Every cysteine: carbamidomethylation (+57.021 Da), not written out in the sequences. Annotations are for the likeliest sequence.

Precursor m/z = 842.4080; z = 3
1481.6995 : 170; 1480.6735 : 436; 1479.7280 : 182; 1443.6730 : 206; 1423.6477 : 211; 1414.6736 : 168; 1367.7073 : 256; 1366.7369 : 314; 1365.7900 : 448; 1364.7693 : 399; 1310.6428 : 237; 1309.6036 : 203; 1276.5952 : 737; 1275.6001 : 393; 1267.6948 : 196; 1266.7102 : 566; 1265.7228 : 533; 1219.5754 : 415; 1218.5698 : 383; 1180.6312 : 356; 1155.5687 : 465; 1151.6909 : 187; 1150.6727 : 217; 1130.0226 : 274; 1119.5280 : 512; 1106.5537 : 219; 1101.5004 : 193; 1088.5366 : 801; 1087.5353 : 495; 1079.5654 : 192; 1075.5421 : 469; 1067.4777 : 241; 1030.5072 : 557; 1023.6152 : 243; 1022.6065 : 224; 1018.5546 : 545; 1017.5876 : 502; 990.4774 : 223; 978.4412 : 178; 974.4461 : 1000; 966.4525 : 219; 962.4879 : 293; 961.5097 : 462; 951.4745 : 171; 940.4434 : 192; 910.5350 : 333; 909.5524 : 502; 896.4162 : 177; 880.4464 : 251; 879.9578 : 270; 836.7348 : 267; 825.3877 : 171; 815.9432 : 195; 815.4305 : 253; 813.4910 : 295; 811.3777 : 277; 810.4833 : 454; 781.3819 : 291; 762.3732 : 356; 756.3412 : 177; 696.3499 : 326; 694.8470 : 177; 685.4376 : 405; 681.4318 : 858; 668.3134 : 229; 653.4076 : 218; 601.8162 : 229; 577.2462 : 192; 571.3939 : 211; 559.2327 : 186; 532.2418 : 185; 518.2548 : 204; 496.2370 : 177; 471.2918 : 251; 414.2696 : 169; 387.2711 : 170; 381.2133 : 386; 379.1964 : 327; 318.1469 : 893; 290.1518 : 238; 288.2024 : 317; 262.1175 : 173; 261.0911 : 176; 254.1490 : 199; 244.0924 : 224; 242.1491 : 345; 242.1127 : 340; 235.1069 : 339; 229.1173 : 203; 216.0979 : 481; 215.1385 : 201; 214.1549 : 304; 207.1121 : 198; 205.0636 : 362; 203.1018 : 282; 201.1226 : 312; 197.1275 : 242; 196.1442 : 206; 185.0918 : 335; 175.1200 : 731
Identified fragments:
mz,ion
175.12,y1 +R
387.27,y3 +LV
571.39,y5 +AI
685.44,y6 +N
813.49,y7 +Q
1017.59,y9 +GF
1180.63,y10 +Y
694.85,y12++ +GE[Cation:Na]
815.43,y14++ +KL
879.96,y15++ +E
961.51,y16++ +Y
1075.54,y18++ +DL
1155.57,y19++ +C
216.10,b2 +TN
1119.53,b9-H2O
836.73,precursor-NH3+++
Proposed sequence: TNCDLYEKLGEYGFQNAILVR and a sodium ion in place of a proton (+21.982 Da), position not fixed by the fragments - 90%
From protein: Albumin (Alb, P07724)
Organism: Mus musculus

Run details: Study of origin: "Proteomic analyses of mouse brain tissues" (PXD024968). Organism of origin: Mus musculus. Proteins were cut into peptides with trypsin. Instrument used: Q Exactive HF. Fragmentation used: HCD.